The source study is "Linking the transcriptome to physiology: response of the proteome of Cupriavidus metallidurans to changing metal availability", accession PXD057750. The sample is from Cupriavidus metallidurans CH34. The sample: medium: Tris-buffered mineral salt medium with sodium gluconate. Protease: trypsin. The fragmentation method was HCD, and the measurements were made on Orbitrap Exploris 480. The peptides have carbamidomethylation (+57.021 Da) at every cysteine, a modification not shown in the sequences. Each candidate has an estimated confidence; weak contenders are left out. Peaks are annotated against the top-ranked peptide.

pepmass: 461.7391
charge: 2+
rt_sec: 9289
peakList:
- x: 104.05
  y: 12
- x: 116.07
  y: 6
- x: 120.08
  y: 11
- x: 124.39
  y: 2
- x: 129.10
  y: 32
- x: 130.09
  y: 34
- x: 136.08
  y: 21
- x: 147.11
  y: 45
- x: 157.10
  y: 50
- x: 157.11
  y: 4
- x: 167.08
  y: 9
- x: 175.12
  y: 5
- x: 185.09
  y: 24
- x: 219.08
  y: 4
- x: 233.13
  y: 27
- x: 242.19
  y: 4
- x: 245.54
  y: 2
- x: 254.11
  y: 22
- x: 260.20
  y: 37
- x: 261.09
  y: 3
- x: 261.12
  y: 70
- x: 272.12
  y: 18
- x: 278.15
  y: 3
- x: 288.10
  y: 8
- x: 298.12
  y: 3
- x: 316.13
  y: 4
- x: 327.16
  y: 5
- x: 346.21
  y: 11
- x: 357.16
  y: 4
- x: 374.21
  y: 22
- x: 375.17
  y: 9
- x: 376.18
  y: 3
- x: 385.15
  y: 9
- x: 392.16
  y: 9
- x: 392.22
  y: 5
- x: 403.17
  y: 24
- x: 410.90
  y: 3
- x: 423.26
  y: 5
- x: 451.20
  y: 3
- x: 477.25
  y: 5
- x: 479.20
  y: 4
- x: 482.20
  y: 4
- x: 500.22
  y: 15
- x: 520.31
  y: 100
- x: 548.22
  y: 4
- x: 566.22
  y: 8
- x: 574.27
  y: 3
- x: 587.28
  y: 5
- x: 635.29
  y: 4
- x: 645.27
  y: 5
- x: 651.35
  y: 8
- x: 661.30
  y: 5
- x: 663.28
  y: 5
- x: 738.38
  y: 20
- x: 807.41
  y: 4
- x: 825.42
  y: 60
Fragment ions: [(520.31, "y4"), (261.12, "internal PY"), (825.42, "y7"), (157.10, "a2"), (147.11, "y1"), (260.20, "y2"), (130.09, "y1-NH3"), (129.10, "y1-H2O"), (233.13, "internal PY-CO"), (185.09, "b2"), (403.17, "b4"), (254.11, "b3-H2O"), (374.21, "internal PYI"), (136.08, "imm. Y"), (738.38, "y6"), (272.12, "b3"), (500.22, "b5"), (104.05, "imm. M"), (167.08, "b2-H2O"), (385.15, "b4-H2O"), (392.16, "internal MPY"), (375.17, "a4"), (651.35, "y5"), (423.26, "y3"), (645.27, "b6-H2O"), (663.28, "b6"), (807.41, "y7-H2O"), (219.08, "internal SM"), (316.13, "internal SMP"), (479.20, "internal SMPY"), (242.19, "y2-H2O"), (482.20, "b5-H2O"), (298.12, "internal SMP-H2O")]
Match: PSSMPYIK
Conf.: 99%
Lower-ranked matches: -
Modified residues: none
Calculated monoisotopic mass: 921.4630 Da
Bonds covered: 7 of 7
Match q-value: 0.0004
Taxon: Cupriavidus metallidurans
Residues the ladder does not order: none